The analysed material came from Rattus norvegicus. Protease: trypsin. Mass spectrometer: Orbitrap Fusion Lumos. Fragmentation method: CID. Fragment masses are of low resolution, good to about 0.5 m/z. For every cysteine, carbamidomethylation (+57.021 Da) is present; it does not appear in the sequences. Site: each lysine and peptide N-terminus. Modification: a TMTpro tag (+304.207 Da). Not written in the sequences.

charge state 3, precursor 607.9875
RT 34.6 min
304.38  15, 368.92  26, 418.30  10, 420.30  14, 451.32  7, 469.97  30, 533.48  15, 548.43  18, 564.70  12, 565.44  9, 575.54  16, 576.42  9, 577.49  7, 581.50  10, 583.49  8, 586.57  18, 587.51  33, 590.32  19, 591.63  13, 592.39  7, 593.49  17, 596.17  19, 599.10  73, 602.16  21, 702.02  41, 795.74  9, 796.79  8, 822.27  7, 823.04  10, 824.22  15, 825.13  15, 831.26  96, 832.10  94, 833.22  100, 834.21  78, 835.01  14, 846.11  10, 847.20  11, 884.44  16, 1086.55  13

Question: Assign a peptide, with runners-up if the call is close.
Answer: DYTAESDEKR, 0.95

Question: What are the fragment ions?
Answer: 304.38: y2²⁺ +KR, 368.92: y3²⁺ +E, 469.97: y5²⁺ +SD, 702.02: y9²⁺, 420.30: b1 +D, 583.49: b2 +Y, 884.44: b5 +TAE, 1086.55: b7 +SD, 565.44: b2-H2O, 602.16: p-H2O³⁺

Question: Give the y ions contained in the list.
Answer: y2, y3, y5 and y9.

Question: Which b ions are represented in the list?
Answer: b1, b2, b5 and b7.

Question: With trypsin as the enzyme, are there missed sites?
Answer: 1 skipped, after K9.

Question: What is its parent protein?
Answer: GRAM domain containing 1B (Gramd1b, A0ABK0LIC7), residues 869 to 878 (other genes whose proteins hold it: 1).